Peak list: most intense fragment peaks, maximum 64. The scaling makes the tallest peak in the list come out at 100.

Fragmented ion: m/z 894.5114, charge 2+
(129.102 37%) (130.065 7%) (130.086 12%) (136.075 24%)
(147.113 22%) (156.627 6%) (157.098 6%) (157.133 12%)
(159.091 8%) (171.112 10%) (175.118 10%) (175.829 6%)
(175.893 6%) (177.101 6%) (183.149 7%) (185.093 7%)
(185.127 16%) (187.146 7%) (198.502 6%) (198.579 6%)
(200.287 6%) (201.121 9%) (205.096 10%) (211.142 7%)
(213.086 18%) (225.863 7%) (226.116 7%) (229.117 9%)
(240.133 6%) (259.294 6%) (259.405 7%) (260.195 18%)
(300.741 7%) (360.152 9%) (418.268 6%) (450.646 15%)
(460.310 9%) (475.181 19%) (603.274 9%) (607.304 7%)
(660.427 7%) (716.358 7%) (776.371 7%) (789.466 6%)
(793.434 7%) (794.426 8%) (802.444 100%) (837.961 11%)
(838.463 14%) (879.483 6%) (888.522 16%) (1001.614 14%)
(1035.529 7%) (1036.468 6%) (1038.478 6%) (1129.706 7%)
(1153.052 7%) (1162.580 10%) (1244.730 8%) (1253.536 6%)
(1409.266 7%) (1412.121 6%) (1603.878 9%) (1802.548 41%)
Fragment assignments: 147.113 y1 | 260.195 y2 | 460.310 y4 | 660.427 y6 | 789.466 y7 | 1001.614 y9 | 1129.706 y10 | 1244.730 y11 | 1603.878 y14 | 802.444 y14++ | 837.961 y15++ | 185.127 b2 | 129.102 y1-H2O | 130.086 y1-NH3 | 793.434 y14-H2O++ | 157.133 a2 | 360.152 int. PDF | 475.181 int. PDFD | 603.274 int. PDFDK | 716.358 int. PDFDKI | 838.463 y15++ 13C
Best candidate: LAPDFDKIVESLSLLK (very strong, 99%)
Modified residues: none
Chemical formula: C83H138N18O25
Monoisotopic mass: 1787.0081 Da
Explained intensity: 48%
Cleavages seen: 10 of 15
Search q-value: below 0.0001
From protein: Dynamin-like GTPase OPA1, mitochondrial (OPA1, O60313)
Protein positions: 165-180
Organism: Homo sapiens
Measured neutral mass: 1787.008 Da

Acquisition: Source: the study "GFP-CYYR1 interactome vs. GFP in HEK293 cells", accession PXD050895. Sample from Homo sapiens. Sample conditions: strain: HEK293; material: cell lysate; extract: GFP-Trap affinity pull-down. Digested with trypsin. Acquisition details: instrument Q Exactive HF-X, fragmentation HCD.